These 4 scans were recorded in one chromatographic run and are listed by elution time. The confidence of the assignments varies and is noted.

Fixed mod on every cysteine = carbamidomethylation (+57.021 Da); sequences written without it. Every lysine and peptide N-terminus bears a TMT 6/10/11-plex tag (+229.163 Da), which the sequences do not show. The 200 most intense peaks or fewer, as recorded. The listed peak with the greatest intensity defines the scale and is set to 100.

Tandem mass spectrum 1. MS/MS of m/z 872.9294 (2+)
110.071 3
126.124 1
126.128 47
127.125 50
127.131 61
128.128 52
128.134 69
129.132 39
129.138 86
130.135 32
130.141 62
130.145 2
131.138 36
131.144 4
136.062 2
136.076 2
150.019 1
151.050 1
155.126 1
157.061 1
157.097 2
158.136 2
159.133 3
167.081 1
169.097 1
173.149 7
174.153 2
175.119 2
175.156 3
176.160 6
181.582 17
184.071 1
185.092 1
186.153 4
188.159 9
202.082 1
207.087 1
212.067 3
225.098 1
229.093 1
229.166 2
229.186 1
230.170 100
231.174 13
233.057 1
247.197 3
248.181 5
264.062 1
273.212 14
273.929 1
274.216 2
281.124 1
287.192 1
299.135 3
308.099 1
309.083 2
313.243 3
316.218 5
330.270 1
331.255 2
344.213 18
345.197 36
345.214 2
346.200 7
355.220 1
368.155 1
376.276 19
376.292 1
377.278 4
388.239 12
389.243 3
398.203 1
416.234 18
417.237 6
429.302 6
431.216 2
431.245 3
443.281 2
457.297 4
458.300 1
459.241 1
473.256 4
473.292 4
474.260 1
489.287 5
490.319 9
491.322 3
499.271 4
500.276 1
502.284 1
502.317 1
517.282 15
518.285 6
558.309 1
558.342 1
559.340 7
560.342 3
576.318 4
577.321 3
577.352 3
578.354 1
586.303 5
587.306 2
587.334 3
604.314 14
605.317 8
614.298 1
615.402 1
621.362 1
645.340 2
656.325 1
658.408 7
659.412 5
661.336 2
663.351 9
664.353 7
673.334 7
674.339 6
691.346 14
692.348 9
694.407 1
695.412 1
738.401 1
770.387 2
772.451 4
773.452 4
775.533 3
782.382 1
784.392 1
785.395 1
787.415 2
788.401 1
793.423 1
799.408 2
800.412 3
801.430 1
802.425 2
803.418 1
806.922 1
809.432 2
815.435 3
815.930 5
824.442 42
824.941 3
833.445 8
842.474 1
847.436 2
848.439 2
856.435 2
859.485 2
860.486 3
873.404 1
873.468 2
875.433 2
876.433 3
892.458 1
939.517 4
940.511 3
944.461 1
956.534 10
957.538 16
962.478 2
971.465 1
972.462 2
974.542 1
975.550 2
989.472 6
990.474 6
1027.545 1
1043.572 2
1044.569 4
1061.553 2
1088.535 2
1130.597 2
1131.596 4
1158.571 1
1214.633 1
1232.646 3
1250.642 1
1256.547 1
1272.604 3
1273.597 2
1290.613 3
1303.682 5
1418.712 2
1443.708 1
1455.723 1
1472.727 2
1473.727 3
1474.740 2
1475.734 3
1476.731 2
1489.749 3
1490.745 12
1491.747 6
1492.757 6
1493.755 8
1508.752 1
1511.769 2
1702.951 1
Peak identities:
- 376.276: y1 +K
- 490.319: y2 +N
- 345.197: b1 +D
- 416.234: b2 +A
- 517.282: b3 +T
- 604.314: b4 +S
- 691.346: b5 +S
- 788.401: b6 +P
- 875.433: b7 +S
- 989.472: b8 +N
- 1088.535: b9 +V
- 473.292: y2-NH3
- 559.340: y3-H3PO4
- 658.408: y4-H3PO4
- 772.451: y5-H3PO4
- 859.485: y6-H3PO4
- 956.534: y7-H3PO4
- 1043.572: y8-H3PO4
- 1130.597: y9-H3PO4
- 499.271: b3-H2O
- 586.303: b4-H2O
- 673.334: b5-H2O
- 770.387: b6-H2O
- 971.465: b8-H2O
- 388.239: a2
- 489.287: a3
- 576.318: a4
- 663.351: a5
- 847.436: a7
- 281.124: PSN-H2O internal
- 299.135: PSN internal
- 398.203: PSNV internal
- 230.170: whole tag
- 126.124: tag reporter
- 126.128: tag reporter
- 127.125: tag reporter
- 127.131: tag reporter
- 128.128: tag reporter
- 128.134: tag reporter
- 129.132: tag reporter
- 129.138: tag reporter
- 130.135: tag reporter
- 130.141: tag reporter
- 130.145: tag reporter
- 131.138: tag reporter
- 131.144: tag reporter
- 231.174: whole tag iso1
- 346.200: b1 iso1
- 377.278: y1 iso1
- 389.243: a2 iso1
- 417.237: b2 iso1
- 491.322: y2 iso1
- 500.276: b3-H2O iso1
- 518.285: b3 iso1
- 560.342: y3-H3PO4 iso1
- 577.321: a4 iso1
- 587.306: b4-H2O iso1
- 605.317: b4 iso1
- 659.412: y4-H3PO4 iso1
- 664.353: a5 iso1
- 674.339: b5-H2O iso1
- 692.348: b5 iso1
- 990.474: b8 iso1
Sequences that fit:
  DATSSPSNVS[+79.9663]NK | 0.99
Mods: phosphorylation on S10
Molecular formula: C63[13C]8H120N17[15N]2O29P
Stretches of unproven order: none

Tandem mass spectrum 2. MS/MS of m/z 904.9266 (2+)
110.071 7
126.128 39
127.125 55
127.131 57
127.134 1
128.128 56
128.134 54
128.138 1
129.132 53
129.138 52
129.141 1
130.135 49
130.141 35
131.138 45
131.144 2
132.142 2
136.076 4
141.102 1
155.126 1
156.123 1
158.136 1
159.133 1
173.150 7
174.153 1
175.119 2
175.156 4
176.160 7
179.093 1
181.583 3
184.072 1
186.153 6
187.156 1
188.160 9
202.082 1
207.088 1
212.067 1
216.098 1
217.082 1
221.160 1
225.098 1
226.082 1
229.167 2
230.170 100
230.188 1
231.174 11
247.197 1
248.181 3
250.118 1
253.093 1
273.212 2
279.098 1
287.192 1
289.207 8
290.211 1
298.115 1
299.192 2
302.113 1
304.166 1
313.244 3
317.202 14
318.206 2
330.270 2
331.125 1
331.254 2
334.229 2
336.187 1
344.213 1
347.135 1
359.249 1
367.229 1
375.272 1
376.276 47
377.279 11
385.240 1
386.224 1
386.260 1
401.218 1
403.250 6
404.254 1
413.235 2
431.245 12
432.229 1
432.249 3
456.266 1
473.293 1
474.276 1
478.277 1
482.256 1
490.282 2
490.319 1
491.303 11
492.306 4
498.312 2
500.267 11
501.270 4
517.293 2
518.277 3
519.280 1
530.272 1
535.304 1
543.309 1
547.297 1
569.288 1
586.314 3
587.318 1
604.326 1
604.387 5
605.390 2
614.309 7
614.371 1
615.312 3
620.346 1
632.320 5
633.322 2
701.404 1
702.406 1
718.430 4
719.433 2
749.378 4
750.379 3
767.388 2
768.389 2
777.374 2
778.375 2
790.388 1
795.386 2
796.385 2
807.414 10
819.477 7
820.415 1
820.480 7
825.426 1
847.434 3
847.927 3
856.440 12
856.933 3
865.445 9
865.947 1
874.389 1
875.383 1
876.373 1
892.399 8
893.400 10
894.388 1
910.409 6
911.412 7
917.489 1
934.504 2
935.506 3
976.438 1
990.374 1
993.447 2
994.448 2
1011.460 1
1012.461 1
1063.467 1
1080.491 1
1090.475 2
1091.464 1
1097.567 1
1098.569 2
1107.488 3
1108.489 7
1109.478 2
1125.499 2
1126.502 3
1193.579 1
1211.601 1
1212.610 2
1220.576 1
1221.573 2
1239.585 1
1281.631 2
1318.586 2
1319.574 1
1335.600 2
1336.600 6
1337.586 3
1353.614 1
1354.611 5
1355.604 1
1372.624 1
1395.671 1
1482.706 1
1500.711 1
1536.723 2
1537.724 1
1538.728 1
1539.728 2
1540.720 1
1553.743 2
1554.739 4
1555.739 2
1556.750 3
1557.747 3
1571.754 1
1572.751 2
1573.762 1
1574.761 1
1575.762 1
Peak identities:
- 376.276: y1 +K
- 491.303: y2 +D
- 604.387: y3 +I
- 718.430: y4 +N
- 819.477: y5 +T
- 934.504: y6 +D
- 1097.567: y7 +Y
- 1211.601: y8 +N
- 317.202: b1 +S
- 431.245: b2 +N
- 990.374: b6
- 359.249: y1-NH3
- 473.293: y2-H2O
- 474.276: y2-NH3
- 701.404: y4-NH3
- 413.235: b2-H2O
- 500.267: b3-H3PO4
- 614.309: b4-H3PO4
- 777.374: b5-H3PO4
- 892.399: b6-H3PO4
- 993.447: b7-H3PO4
- 1107.488: b8-H3PO4
- 1220.576: b9-H3PO4
- 1335.600: b10-H3PO4
- 289.207: a1
- 403.250: a2
- 331.125: DTN internal
- 136.076: Y immonium
- 230.170: whole tag
- 126.128: tag reporter
- 127.125: tag reporter
- 127.131: tag reporter
- 127.134: tag reporter
- 128.128: tag reporter
- 128.134: tag reporter
- 128.138: tag reporter
- 129.132: tag reporter
- 129.138: tag reporter
- 129.141: tag reporter
- 130.135: tag reporter
- 130.141: tag reporter
- 131.138: tag reporter
- 131.144: tag reporter
- 132.142: tag reporter iso1
- 231.174: whole tag iso1
- 290.211: a1 iso1
- 318.206: b1 iso1
- 377.279: y1 iso1
- 404.254: a2 iso1
- 432.249: b2 iso1
- 492.306: y2 iso1
- 501.270: b3-H3PO4 iso1
- 605.390: y3 iso1
- 615.312: b4-H3PO4 iso1
- 719.433: y4 iso1
- 820.480: y5 iso1
- 994.448: b7-H3PO4 iso1
Sequences that fit:
  SNS[+79.9663]NYDTNIDK | 0.90
  SNSNYDT[+79.9663]NIDK | 0.05
Same sequence; the site is what is uncertain.
Mods: phosphorylation on S3
Molecular formula: C67[13C]8H120N17[15N]2O30P
Stretches of unproven order: none

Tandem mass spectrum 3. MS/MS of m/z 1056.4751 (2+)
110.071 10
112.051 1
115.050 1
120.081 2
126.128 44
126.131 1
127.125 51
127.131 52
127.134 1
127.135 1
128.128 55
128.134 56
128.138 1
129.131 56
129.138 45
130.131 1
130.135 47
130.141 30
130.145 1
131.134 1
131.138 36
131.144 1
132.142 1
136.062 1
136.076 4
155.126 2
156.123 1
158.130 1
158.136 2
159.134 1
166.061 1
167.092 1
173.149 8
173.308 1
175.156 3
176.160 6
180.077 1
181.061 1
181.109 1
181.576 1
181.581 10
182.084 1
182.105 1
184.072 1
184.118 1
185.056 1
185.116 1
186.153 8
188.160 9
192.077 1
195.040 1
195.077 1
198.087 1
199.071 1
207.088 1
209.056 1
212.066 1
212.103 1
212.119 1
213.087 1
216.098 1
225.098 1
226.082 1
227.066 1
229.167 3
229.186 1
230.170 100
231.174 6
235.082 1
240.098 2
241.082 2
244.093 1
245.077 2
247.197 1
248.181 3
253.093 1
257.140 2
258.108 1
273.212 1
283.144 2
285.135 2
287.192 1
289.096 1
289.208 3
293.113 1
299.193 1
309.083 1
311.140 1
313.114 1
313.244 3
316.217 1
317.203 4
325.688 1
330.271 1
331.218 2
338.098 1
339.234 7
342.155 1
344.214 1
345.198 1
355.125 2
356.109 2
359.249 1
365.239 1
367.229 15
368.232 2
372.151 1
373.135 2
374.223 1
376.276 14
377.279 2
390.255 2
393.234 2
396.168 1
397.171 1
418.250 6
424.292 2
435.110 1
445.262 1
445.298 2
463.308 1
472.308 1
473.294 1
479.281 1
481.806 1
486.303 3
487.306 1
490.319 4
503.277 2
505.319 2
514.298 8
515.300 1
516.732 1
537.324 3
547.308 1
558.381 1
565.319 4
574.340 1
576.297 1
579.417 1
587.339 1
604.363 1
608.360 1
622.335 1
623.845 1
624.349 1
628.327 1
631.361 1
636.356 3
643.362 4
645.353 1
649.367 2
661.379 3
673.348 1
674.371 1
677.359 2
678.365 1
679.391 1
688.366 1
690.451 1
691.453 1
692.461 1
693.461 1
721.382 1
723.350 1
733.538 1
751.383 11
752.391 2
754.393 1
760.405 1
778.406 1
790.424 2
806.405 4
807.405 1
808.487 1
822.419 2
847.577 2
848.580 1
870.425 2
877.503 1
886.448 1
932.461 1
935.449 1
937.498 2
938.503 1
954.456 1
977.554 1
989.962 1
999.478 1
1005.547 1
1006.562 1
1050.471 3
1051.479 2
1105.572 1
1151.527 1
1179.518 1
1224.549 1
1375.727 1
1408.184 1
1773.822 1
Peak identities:
- 376.276: y1 +K
- 505.319: y2 +E
- 317.203: b1 +S
- 418.250: b2 +T
- 565.319: b3 +F
- 636.356: b4 +A
- 751.383: b5 +D
- 822.419: b6 +A
- 1224.549: b9 +CQN
- 359.249: y1-NH3
- 487.306: y2-H2O
- 574.340: y3-H3PO4
- 661.379: y4-H3PO4
- 547.308: b3-H2O
- 289.208: a1
- 390.255: a2
- 537.324: a3
- 608.360: a4
- 120.081: F immonium
- 230.170: whole tag
- 126.128: tag reporter
- 126.131: tag reporter
- 127.125: tag reporter
- 127.131: tag reporter
- 127.134: tag reporter
- 127.135: tag reporter
- 128.128: tag reporter
- 128.134: tag reporter
- 128.138: tag reporter
- 129.131: tag reporter
- 129.138: tag reporter
- 130.131: tag reporter
- 130.135: tag reporter
- 130.141: tag reporter
- 130.145: tag reporter
- 131.134: tag reporter
- 131.138: tag reporter
- 131.144: tag reporter
- 132.142: tag reporter iso1
- 231.174: whole tag iso1
- 377.279: y1 iso1
- 752.391: b5 iso1
Sequences that fit:
  STFADACQNESS[+79.9663]EK | 0.55
  STFADACQNES[+79.9663]SEK | 0.45
Same sequence; the site is what is uncertain.

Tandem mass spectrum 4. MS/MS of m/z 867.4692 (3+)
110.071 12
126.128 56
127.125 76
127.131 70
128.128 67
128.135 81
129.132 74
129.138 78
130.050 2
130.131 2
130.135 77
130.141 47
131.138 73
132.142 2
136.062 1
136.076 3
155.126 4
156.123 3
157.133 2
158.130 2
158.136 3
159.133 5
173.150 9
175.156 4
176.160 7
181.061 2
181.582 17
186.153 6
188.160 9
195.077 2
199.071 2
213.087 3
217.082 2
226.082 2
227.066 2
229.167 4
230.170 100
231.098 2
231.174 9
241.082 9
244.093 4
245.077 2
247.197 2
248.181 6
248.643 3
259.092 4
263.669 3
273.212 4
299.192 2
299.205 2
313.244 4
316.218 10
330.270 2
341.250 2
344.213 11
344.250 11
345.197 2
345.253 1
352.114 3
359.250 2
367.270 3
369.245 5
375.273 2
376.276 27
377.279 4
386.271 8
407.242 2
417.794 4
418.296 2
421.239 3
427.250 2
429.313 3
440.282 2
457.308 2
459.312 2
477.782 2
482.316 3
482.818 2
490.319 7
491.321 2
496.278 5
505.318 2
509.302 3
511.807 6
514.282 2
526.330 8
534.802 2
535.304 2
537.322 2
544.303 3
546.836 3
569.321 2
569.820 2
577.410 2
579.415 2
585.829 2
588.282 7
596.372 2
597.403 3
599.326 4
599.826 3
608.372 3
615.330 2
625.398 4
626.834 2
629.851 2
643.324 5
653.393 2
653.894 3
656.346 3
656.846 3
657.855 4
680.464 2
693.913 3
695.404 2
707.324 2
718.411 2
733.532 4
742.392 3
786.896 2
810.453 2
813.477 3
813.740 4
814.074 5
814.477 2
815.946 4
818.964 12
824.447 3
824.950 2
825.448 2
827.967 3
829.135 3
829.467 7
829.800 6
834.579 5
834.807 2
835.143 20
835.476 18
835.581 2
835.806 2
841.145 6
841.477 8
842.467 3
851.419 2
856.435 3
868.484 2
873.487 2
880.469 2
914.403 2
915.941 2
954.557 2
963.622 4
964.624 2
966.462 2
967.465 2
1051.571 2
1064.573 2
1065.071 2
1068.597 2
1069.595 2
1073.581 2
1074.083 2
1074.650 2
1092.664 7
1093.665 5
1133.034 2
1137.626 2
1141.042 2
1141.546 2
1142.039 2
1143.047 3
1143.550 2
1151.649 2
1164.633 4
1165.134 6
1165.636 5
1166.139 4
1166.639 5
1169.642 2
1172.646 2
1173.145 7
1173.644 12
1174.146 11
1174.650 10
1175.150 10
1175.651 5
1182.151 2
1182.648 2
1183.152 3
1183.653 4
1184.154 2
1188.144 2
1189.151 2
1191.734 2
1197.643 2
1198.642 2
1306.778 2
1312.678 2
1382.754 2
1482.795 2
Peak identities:
- 376.276: y1 +K
- 733.532: y2 +K
- 367.270: y2^2+
- 834.579: y3 +T
- 417.794: y3^2+
- 963.622: y4 +E
- 482.316: y4^2+
- 1092.664: y5 +E
- 546.836: y5^2+
- 1191.734: y6 +V
- 596.372: y6^2+
- 653.393: y7^2+ +N
- 386.271: b1 +R
- 457.308: b2 +A
- 359.250: y1-NH3
- 1074.650: y5-H2O
- 440.282: b2-NH3
- 526.330: b3-H3PO4
- 263.669: b3-H3PO4^2+
- 625.398: b4-H3PO4
- 421.239: b6-H3PO4^2+
- 954.557: b7-H3PO4
- 477.782: b7-H3PO4^2+
- 1068.597: b8-H3PO4
- 534.802: b8-H3PO4^2+
- 1197.643: b9-H3PO4
- 599.326: b9-H3PO4^2+
- 656.346: b10-H3PO4^2+
- 429.313: a2
- 834.807: p-H3PO4^3+
- 230.170: whole tag
- 126.128: tag reporter
- 127.125: tag reporter
- 127.131: tag reporter
- 128.128: tag reporter
- 128.135: tag reporter
- 129.132: tag reporter
- 129.138: tag reporter
- 130.131: tag reporter
- 130.135: tag reporter
- 130.141: tag reporter
- 131.138: tag reporter
- 132.142: tag reporter iso1
- 231.174: whole tag iso1
- 377.279: y1 iso1
- 418.296: y3^2+ iso1
- 482.818: y4^2+ iso1
- 535.304: b8-H3PO4^2+ iso1
- 599.826: b9-H3PO4^2+ iso1
- 656.846: b10-H3PO4^2+ iso1
- 964.624: y4 iso1
- 1069.595: b8-H3PO4 iso1
- 1093.665: y5 iso1
- 1198.642: b9-H3PO4 iso1
Sequences that fit:
  RAS[+79.9663]VSEINENVEETKK | 0.95
Mods: phosphorylation on S3
Molecular formula: C99[13C]12H190N26[15N]3O39P
Stretches of unproven order: S3-E9

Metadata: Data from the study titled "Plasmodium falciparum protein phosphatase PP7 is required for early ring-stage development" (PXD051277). The material is from Plasmodium falciparum 3D7. The study examines the role of the calcium-dependent phosphatase PP7 in asexual blood-stage Plasmodium falciparum using a rapamycin-inducible DiCre gene disruption line. Schizonts from vehicle (DMSO) and rapamycin-treated PP7-HA:loxP parasites (five replicates each) were pooled into one TMT10plex set for phosphoproteomics, so each run mixes both conditions. Sample conditions: strain: 3D7 DiCre PP7-HA:loxP; material: schizonts (saponin-lysed parasite pellet); medium: RPMI 1640 with Albumax II in human erythrocytes; extract: SMOAC phosphopeptide enrichment, basic reversed-phase fractionation; tmt channels: vehicle (DMSO) vs rapamycin-induced PP7 disruption, 5 each; fraction: fraction 4. enzyme=trypsin. Instrument used: Orbitrap Eclipse. Fragmentation used: HCD.